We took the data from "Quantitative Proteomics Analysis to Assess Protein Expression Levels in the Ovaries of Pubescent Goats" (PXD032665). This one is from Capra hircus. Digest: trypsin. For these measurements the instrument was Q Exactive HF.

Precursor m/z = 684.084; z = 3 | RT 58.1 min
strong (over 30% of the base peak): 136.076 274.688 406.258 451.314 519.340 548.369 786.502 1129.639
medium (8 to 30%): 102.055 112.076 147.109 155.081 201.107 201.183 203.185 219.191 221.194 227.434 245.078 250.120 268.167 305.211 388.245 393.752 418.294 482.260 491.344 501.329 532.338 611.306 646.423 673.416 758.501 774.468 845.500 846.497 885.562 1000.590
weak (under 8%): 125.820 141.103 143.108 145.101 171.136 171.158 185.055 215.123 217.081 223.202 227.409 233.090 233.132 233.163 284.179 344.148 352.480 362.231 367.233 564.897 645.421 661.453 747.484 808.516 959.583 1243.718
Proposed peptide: [iTRAQ8plex]-TIPGLVDEIFLPK[iTRAQ8plex]
Match probability: 99%
Other contenders: none
Modified residues: an iTRAQ 8-plex tag on the N-terminus and an iTRAQ 8-plex tag on K13 | Calculated monoisotopic mass: 2049.2335 Da | Explained intensity: 57% | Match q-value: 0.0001 | Measured neutral mass: 2049.230 Da | Residues whose order the peaks leave open: P3-G4
Ion assignments: 102.055: Imm-E, 155.081: int PG, 217.081: int DE-CO, 245.078: int DE, 274.688: y2²⁺, 305.211: whole tag, 367.233: int PGLV, 406.258: b1, 451.314: y1, 482.260: int PGLVD, 491.344: a2, 501.329: b2-H2O, 519.340: b2, 548.369: y2, 645.421: a4, 661.453: y3, 673.416: b4, 758.501: a5, 786.502: b5, 808.516: y4, 885.562: b6, 1000.590: b7, 1129.639: b8